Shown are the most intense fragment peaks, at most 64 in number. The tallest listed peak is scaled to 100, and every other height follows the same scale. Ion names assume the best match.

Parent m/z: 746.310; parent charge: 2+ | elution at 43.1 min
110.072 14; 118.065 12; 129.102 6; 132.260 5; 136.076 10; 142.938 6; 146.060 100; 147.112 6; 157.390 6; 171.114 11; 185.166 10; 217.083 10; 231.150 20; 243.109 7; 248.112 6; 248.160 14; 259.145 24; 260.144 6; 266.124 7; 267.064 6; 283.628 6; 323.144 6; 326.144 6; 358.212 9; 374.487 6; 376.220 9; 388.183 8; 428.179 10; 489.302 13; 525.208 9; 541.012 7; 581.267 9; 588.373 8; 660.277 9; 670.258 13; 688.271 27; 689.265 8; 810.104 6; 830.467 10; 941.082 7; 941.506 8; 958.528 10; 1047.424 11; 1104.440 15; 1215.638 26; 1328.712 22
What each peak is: 388.183: y4, 266.124: b3, 323.144: b4, 525.208: b6, 688.271: b7, 1047.424: b10, 1104.440: b11, 217.083: y2-NH3, 428.179: y5-NH3, 248.112: b3-H2O, 670.258: b7-H2O, 660.277: a7, 326.144: internal GPGN, 110.072: immonium H, 136.076: immonium Y
Likeliest peptide: GAHGDSYPFDGPGNT (0.90)
Mods: none
Formula: C64H86N18O24
Calculated mass: 1490.6062 Da
Cleavages seen: 6 of 14
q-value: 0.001
Protein match: Matrilysin (MMP7, P09237)
Protein positions: 161-175
Taxon: Homo sapiens

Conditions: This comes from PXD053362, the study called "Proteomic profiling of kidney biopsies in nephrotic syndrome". The analysed material came from Homo sapiens. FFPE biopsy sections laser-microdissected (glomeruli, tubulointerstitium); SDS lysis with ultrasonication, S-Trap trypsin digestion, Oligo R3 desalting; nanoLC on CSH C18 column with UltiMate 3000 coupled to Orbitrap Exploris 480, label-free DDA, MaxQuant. Experimental condition: material: laser-microdissected kidney biopsy tissue (FFPE); clinical group: idiopathic nephrotic syndrome. Peptides were produced with trypsin as the protease. Peptides were fragmented with HCD and the spectra were recorded on Orbitrap Exploris 480.